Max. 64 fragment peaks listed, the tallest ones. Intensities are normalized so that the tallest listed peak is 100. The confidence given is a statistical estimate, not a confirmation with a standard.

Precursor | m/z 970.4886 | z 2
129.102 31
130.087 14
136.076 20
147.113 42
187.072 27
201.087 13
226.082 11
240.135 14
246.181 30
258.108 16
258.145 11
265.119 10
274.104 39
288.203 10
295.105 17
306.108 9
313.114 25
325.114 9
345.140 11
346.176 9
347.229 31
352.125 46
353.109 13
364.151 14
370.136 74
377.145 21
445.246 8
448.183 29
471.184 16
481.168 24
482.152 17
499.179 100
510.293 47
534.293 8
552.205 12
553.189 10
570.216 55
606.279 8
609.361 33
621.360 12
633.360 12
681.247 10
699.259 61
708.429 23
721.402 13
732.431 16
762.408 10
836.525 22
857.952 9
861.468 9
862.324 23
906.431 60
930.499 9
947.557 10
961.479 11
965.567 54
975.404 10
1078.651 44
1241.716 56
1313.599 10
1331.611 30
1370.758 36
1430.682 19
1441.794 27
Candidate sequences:
  [Gln->pyro-Glu]-QNSGEAEYIEKVVYTVK: 0.99
Theoretical neutral mass: 1938.9575 Da
Cleavages seen: 15 of 16
Protein: Laminin subunit beta-1 (LAMB1, P07942)
Location: 1664-1680
Protein's organism: Homo sapiens
Order taken from the database: Q1-N2
What each peak is: [(147.11, "y1"), (246.18, "y2"), (347.23, "y3"), (510.29, "y4"), (609.36, "y5"), (708.43, "y6"), (836.53, "y7"), (965.57, "y8"), (1078.65, "y9"), (1241.72, "y10"), (621.36, "y10^2"), (1370.76, "y11"), (1441.79, "y12"), (721.40, "y12^2"), (857.95, "y15^2"), (226.08, "b2"), (313.11, "b3"), (370.14, "b4"), (499.18, "b5"), (570.22, "b6"), (699.26, "b7"), (862.32, "b8"), (975.40, "b9"), (1331.61, "b12"), (1430.68, "b13"), (129.10, "y1-18"), (130.09, "y1-17"), (947.56, "y8-18"), (295.11, "b3-18"), (352.13, "b4-18"), (353.11, "b4-17"), (481.17, "b5-18"), (482.15, "b5-17"), (552.21, "b6-18"), (553.19, "b6-17"), (681.25, "b7-18"), (1313.60, "b12-18"), (471.18, "a5"), (961.48, "precursor-18^2"), (187.07, "internal GE"), (201.09, "internal EA"), (240.14, "internal EK-18"), (258.11, "internal GEA"), (258.15, "internal EK"), (265.12, "internal YT"), (274.10, "internal SGE"), (345.14, "internal SGEA"), (364.15, "internal AEY"), (534.29, "internal YIEK"), (136.08, "Y immonium")]

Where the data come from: Taxonomy: Homo sapiens. Sample details: clinical group: histologically normal; time: fetal; material: gut; extract: basic reversed-phase peptide fractionation; method: basic reversed-phase fractionation, LTQ Orbitrap Elite; fraction: 05. Fragmentation type: HCD.